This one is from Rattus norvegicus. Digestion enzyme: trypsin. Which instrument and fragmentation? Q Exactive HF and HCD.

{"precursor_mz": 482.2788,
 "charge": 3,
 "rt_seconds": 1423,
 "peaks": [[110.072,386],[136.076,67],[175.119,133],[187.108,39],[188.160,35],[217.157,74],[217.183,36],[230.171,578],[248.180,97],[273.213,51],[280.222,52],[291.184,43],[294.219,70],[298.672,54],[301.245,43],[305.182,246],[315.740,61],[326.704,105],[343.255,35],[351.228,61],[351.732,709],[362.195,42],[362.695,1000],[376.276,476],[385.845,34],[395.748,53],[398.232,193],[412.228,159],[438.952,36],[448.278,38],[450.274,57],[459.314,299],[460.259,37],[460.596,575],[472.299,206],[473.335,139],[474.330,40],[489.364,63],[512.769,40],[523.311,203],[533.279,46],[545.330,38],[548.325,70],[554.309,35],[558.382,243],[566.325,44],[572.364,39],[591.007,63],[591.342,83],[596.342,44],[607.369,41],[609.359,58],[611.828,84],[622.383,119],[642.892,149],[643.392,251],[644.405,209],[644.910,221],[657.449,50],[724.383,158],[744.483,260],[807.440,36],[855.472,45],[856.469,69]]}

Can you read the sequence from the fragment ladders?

The precursor's neutral mass is 1443.815 Da, given m/z 482.2788 and charge 3+.

y series | from C-terminus | start H2O + H+ (19.018):
y1 376.276: +357.258 = K(+229.16)
y2 523.311: +147.035 = M(+15.99)
y3 622.383: +99.072 = V
Intact peptide (MH+) less the final y ion: 822.44 = unidentified residues

b series, reading in from the N-terminus, initial value a proton (1.007):
b1 343.255: +342.248 = L/I with the terminal +229.16
b2 472.299: +129.044 = E
b3 609.359: +137.060 = H
b4 724.383: +115.024 = D

Joining the ladders at b 724.383 and y 622.383: 99.06 = V

Calculated mass 1443.816 Da; matched peptide [+229.1629]-IEHDVVM[+15.9949]K[+229.1629]. The mass differences alone cannot distinguish L from I.

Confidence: 99%
Peak assignments: [(362.695, "b_4++"), (230.171, "tag ion"), (376.276, "y_1"), (110.072, "imm H"), (459.314, "y_2-CH4SO"), (305.182, "b_3++"), (558.382, "y_3-CH4SO"), (472.299, "b_2"), (523.311, "y_2"), (412.228, "b_5++"), (724.383, "b_4"), (622.383, "y_3"), (591.342, "b_3-H2O"), (609.359, "b_3"), (657.449, "y_4-CH4SO"), (343.255, "b_1")]